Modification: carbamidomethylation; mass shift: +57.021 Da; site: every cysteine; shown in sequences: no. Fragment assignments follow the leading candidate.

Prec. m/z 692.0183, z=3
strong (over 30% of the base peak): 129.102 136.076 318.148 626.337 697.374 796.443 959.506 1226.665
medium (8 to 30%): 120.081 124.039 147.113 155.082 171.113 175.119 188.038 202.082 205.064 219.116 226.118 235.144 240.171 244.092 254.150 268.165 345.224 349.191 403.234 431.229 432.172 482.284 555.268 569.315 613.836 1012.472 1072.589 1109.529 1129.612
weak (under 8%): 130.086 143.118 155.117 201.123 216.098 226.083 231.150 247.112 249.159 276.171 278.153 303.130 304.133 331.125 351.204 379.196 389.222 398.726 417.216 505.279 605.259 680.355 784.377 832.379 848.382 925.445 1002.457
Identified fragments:
* 175.119 = y1+
* 345.224 = y3+
* 482.284 = y4+
* 569.315 = y5+
* 626.337 = y6+
* 697.374 = y7+
* 349.191 = y7++
* 796.443 = y8+
* 398.726 = y8++
* 959.506 = y9+
* 1072.589 = y10+
* 1129.612 = y11+
* 1226.665 = y12+
* 613.836 = y12++
* 171.113 = b2+
* 318.148 = b3+
* 417.216 = b4+
* 848.382 = b8+
* 1002.457 = b10+
* 254.150 = b3-CH4SO+
* 143.118 = a2+
* 389.222 = a4+
* 155.082 = int(PG)
* 201.123 = int(VT)
* 202.082 = int(SN)
* 205.064 = int(GM(ox))
* 216.098 = int(AGS)
* 219.116 = int(M(ox)V-CO)
* 226.083 = int(NE-H2O)
* 244.092 = int(NE)
* 247.112 = int(M(ox)V)
* 268.165 = int(PGL)
* 303.130 = int(TSN)
* 304.133 = int(GM(ox)V)
* 331.125 = int(SNE)
* 431.229 = int(PGLY)
* 432.172 = int(TSNE)
* 136.076 = imm Y
Call: LGM(ox)VTSNEPGLYVAGSHGIR (prob. 0.99)
PTMs: oxidation on M3; Calculated mass: 2073.0313 Da; Share of listed intensity explained: 73%; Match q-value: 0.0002; Organism: Treponema denticola; Residues the ladder does not order: L1-G2, T5-E8, G18-I19
Probable co-eluting peptide: KFPSGTFDQVMK/2 at m/z 692.85, with y1+ 147.113, b2+ 276.171, y2+ 278.153, y4+ 505.279, y8+ 925.445, y9+ 1012.472, y10+ 1109.529

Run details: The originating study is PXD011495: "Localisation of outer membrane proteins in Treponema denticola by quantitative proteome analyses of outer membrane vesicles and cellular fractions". Sample species: Treponema denticola ATCC 35405. Recorded for this sample: strain: ATCC 35405. The peptides result from digestion with trypsin. The instrument was Q Exactive.